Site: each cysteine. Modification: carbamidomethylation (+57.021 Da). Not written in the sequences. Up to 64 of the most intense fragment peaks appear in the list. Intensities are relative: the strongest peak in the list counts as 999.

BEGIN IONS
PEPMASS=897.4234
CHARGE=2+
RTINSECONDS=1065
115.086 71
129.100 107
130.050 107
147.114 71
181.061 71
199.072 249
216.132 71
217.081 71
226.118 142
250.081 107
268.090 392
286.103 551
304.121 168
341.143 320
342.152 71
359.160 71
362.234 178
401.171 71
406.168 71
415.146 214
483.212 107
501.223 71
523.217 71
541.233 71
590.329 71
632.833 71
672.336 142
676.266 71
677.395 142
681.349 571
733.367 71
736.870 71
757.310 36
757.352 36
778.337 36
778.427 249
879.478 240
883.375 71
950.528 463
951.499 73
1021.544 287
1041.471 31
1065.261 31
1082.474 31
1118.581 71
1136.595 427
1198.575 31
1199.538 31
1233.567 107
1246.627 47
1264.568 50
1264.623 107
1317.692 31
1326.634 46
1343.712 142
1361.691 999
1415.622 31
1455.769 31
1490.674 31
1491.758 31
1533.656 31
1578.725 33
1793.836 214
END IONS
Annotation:
147.114: y1
362.234: y3
677.395: y6
778.427: y7
879.478: y8
950.528: y9
1021.544: y10
1136.595: y11
1264.623: y12
632.833: y12++
1361.691: y13
681.349: y13++
130.050: b1
217.081: b2
1118.581: y11-H2O
1246.627: y12-H2O
672.336: y13-H2O++
736.870: y14-H2O++
199.072: b2-H2O
286.103: b3-H2O
415.146: b4-H2O
1793.836: precursor
226.118: int(PQ)
341.143: int(PQD)
Proposed sequence: [Acetyl]-SSSEPQDAATTSEVSKK
Conf.: secure, 99%
PTMs: acetylation on the N-terminus
Calculated monoisotopic mass: 1792.8327 Da
Matched intensity: 68%
From protein: aspartate--tRNA ligase (LOC101508623, A0A1S2YZP7)
Taxon: Cicer arietinum

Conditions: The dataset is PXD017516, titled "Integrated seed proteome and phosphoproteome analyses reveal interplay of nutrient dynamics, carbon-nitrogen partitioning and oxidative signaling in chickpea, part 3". Organism of origin: Cicer arietinum. Cleavage enzyme: trypsin. What were the spectra measured on? TripleTOF 6600.